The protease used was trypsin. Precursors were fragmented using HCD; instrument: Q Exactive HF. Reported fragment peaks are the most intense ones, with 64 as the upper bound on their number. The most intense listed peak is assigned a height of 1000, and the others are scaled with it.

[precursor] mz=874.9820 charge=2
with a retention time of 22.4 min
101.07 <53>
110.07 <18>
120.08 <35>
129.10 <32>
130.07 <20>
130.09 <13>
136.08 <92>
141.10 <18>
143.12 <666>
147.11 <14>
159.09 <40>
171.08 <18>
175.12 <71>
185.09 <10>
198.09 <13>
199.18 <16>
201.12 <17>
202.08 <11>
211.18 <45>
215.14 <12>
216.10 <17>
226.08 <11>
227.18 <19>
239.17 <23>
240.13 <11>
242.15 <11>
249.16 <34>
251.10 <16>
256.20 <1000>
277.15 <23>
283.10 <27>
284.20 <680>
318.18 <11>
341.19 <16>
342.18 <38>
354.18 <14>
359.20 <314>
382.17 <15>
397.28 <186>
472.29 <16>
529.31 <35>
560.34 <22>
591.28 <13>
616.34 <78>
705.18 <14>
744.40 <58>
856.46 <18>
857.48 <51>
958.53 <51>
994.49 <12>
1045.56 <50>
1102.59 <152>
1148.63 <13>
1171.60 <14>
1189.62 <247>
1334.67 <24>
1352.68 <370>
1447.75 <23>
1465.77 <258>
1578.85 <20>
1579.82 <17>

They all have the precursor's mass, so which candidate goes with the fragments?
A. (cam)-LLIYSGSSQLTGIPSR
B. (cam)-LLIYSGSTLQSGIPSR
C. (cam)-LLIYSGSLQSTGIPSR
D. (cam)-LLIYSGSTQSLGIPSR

Option B, (cam)-LLIYSGSTLQSGIPSR.

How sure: high
Ion assignments: 101.07 [Imm-Q], 136.08 [Imm-Y], 143.12 [a1], 175.12 [y1], 185.09 [int. PS], 198.09 [int. QS-H2O], 199.18 [int. LI-CO], 215.14 [int. TL], 216.10 [int. QS], 227.18 [int. LI], 242.15 [int. LQ], 249.16 [int. IY-CO], 251.10 [int. YS], 256.20 [a2], 277.15 [int. IY], 284.20 [b2], 341.19 [y3-H2O], 342.18 [y3-NH3], 359.20 [y3], 397.28 [b3], 472.29 [y4], 529.31 [y5], 560.34 [b4], 616.34 [y6], 744.40 [y7], 857.48 [y8], 958.53 [y9], 1045.56 [y10], 1102.59 [y11], 1171.60 [y12-H2O], 1189.62 [y12], 1334.67 [y13-H2O], 1352.68 [y13], 1447.75 [y14-H2O], 1465.77 [y14], 1578.85 [y15]